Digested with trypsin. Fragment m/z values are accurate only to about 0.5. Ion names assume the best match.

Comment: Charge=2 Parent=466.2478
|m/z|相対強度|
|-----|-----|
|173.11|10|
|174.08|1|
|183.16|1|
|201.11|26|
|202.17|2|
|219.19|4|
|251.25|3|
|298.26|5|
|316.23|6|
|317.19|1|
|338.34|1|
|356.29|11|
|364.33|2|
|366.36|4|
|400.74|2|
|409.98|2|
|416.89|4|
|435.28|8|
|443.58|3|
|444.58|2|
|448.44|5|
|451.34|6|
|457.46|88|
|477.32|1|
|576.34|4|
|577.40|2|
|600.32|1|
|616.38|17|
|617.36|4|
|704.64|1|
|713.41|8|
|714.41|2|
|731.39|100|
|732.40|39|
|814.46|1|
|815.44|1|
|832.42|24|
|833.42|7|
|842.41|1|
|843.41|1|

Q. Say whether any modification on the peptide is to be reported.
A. Nope.

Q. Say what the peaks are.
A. {"173.11": "a2", "201.11": "b2", "219.19": "y2", "298.26": "b3-H2O", "316.23": "b3", "356.29": "y3", "366.36": "y6 2+", "416.89": "y7 2+", "435.28": "a4", "451.34": "y4-H2O", "457.46": "parent-H2O 2+", "576.34": "b5", "577.40": "b5 isotope", "616.38": "y5", "617.36": "y5 isotope", "731.39": "y6", "732.40": "y6 isotope", "832.42": "y7", "833.42": "y7 isotope"}

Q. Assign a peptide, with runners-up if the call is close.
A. VTDFIHSL (secure, 99%)